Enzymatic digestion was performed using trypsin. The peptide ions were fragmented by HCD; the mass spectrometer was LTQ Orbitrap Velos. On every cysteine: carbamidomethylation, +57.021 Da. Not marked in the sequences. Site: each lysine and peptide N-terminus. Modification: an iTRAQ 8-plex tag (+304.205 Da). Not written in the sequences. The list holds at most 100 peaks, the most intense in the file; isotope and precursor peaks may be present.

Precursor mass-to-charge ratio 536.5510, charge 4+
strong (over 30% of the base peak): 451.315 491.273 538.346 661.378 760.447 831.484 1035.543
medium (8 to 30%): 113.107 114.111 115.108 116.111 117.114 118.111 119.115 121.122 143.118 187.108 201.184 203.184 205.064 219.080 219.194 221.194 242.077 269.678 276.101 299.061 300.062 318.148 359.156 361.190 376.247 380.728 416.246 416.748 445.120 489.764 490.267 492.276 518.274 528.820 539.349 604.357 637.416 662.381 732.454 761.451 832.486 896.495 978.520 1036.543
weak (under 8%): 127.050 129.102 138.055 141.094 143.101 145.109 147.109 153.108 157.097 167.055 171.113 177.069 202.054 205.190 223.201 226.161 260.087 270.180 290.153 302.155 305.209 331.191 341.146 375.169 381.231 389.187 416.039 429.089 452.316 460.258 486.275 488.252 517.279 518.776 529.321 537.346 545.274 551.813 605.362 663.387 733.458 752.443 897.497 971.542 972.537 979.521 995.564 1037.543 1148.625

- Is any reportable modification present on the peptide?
  Yes, this peptide carries oxidation on M7.

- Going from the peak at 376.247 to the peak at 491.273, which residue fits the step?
  They sit 115.026 apart, and that matches aspartate (D) (residue mass 115.027).

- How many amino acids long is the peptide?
  Residue count: 16.

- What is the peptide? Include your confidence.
  ADIGVAM(ox)GIVGSDVSK, probability 99%

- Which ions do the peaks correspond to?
  451.315 y1 +K, 226.161 y1(2+), 538.346 y2 +S, 269.678 y2(2+), 637.416 y3 +V, 752.443 y4 +D, 896.495 y6 +GS, 995.564 y7 +V, 376.247 b1 +A, 491.273 b2 +D, 604.357 b3 +I, 661.378 b4 +G, 760.447 b5 +V, 831.484 b6 +A, 978.520 b7 +M(ox), 1035.543 b8 +G, 1148.625 b9 +I, 971.542 b8-CH4SO, 732.454 a5, 129.102 GV-CO internal, 143.118 IG-CO internal, 157.097 GV internal, 171.113 IG internal, 177.069 M(ox)G-CO internal, 187.108 VS internal, 205.064 M(ox)G internal, 219.080 AM(ox) internal, 242.077 GSD-H2O internal, 260.087 GSD internal, 270.180 IGV internal, 276.101 AM(ox)G internal, 318.148 VAM(ox) internal, 359.156 VGSD internal, 375.169 GVAM(ox) internal, 389.187 AM(ox)GI internal, 305.209 intact tag, 113.107 reporter ion, 114.111 reporter ion, 115.108 reporter ion, 116.111 reporter ion, 117.114 reporter ion, 118.111 reporter ion, 119.115 reporter ion, 121.122 reporter ion, 452.316 y1 iso1, 492.276 b2 iso1, 539.349 y2 iso1, 605.362 b3 iso1, 662.381 b4 iso1, 663.387 b4 iso2, 733.458 a5 iso1, 761.451 b5 iso1, 832.486 b6 iso1, 897.497 y6 iso1, 972.537 b8-CH4SO iso1, 979.521 b7 iso1, 1036.543 b8 iso1, 1037.543 b8 iso2

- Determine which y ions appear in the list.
  y1, y2, y3, y4, y6 and y7.

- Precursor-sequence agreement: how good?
  Against the calculated m/z of 536.5527, the error is -3.1 ppm.

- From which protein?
  Sodium/potassium-transporting ATPase subunit alpha-1 (Atp1a1, P06685, Rattus norvegicus), residues 728 to 743.